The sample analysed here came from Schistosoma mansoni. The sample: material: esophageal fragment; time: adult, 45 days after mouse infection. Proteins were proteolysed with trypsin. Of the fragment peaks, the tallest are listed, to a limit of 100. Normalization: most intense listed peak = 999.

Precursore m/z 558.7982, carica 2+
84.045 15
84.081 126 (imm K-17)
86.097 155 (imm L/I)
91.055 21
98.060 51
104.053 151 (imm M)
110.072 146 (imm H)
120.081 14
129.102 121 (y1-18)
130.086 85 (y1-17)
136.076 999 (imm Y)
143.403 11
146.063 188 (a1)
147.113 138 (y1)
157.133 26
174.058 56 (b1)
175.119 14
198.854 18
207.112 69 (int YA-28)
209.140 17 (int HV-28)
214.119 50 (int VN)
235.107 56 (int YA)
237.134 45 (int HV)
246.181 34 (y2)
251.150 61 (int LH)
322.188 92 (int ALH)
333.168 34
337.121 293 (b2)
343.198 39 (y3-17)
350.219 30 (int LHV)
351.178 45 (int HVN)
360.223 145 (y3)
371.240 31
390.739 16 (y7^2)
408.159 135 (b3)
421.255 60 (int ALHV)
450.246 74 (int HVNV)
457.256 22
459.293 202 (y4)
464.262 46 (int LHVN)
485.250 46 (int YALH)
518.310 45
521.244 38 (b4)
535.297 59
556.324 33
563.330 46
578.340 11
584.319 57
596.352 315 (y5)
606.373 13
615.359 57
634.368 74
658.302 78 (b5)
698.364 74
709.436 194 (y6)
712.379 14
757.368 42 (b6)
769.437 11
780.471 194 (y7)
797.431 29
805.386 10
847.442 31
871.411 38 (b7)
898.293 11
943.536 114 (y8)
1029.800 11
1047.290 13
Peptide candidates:
1. [Acetyl]-MYALHVNVK [high]
Chemical formula: C51H81N13O13S
Share of listed intensity explained: 85%
Cleavages seen: 8 of 8
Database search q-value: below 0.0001
Neutral mass: 1115.582 Da